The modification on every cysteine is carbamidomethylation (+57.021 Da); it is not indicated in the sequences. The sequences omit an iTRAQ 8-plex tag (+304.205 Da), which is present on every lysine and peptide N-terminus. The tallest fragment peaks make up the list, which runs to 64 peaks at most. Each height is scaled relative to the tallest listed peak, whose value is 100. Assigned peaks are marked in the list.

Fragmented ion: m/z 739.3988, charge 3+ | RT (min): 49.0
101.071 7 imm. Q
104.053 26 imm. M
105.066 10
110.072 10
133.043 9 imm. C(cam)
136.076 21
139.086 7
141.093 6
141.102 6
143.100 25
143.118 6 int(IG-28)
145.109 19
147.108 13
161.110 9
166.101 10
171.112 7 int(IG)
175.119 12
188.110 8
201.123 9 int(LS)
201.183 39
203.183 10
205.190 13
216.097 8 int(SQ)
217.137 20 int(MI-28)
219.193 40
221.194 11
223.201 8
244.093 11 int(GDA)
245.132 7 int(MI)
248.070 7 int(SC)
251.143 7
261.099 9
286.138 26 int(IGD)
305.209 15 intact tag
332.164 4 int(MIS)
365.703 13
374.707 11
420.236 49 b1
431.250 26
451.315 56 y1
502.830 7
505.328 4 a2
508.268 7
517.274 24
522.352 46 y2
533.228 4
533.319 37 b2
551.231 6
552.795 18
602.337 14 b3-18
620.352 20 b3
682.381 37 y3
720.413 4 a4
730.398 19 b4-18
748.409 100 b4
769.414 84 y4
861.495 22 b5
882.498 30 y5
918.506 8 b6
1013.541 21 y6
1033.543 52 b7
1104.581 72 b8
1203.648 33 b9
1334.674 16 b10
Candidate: DLSQIGDAVMISCAK
Probability: 0.99
Formula: C80[13C]14H162N24[15N]2O30S2
Calculated monoisotopic mass: 2215.1802 Da
Intensity explained: 69%
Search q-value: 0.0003
Protein: DNA sliding clamp PCNA (K4HRD3)
Residues: 150-164
Observed mass: 2215.175 Da
Order not shown by the fragments: none

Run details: The peptides come from proteins digested with trypsin. Mass spectrometer used: Q Exactive.